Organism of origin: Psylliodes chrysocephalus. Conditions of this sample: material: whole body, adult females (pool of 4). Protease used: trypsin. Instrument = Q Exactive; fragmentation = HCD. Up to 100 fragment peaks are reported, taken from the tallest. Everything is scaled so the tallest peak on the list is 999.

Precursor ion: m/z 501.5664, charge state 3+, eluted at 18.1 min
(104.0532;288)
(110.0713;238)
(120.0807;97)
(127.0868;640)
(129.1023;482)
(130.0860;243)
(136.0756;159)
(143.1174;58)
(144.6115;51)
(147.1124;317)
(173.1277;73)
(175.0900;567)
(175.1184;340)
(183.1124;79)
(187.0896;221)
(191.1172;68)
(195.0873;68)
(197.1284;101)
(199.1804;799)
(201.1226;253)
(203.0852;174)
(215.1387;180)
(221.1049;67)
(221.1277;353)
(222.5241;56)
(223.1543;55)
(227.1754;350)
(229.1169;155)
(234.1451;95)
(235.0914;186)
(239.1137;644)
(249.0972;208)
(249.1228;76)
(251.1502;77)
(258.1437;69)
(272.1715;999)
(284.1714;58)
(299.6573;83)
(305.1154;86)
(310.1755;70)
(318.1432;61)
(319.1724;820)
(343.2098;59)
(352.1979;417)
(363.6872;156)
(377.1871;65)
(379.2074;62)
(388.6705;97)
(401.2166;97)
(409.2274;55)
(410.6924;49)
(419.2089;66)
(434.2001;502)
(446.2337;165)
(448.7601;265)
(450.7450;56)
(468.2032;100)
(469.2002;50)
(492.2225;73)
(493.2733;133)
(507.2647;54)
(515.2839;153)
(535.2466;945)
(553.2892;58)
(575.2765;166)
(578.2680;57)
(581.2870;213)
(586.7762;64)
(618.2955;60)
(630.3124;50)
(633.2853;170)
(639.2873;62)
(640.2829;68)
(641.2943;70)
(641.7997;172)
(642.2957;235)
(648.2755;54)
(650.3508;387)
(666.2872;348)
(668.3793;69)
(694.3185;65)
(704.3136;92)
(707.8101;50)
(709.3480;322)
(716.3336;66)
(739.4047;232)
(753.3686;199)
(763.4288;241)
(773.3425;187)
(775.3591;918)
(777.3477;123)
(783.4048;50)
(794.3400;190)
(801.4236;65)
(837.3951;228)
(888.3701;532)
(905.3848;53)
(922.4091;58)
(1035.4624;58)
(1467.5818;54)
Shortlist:
#1 AMQHLQQMTDSGR 99%
Calculated monoisotopic mass: 1501.6766 Da
Precursor mass error: +0.5 ppm
Bond coverage: 11 of 12
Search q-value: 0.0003
From protein: Obscurin (PSYICH_LOCUS8494, A0A9P0GFX6)
Organism: Psylliodes chrysocephalus
Measured neutral mass: 1501.677 Da
Order not fixed by the main ion series: S11-G12
Explained peaks: 104.0532 (M immonium), 110.0713 (H immonium), 175.0900 (a2), 175.1184 (y1), 203.0852 (b2), 319.1724 (y3), 379.2074 (int. QHL), 388.6705 (y7-18(2+)), 410.6924 (b7-17(2+)), 419.2089 (b7(2+)), 434.2001 (y4), 468.2032 (b4), 507.2647 (int. QHLQ), 535.2466 (y5), 553.2892 (a5), 578.2680 (y10-17(2+)), 581.2870 (b5), 586.7762 (y10(2+)), 641.7997 (y11-18(2+)), 642.2957 (y11-17(2+)), 648.2755 (y6-18), 666.2872 (y6), 707.8101 (y12-17(2+)), 709.3480 (b6), 716.3336 (y12(2+)), 794.3400 (y7), 837.3951 (b7), 905.3848 (y8-17), 922.4091 (y8)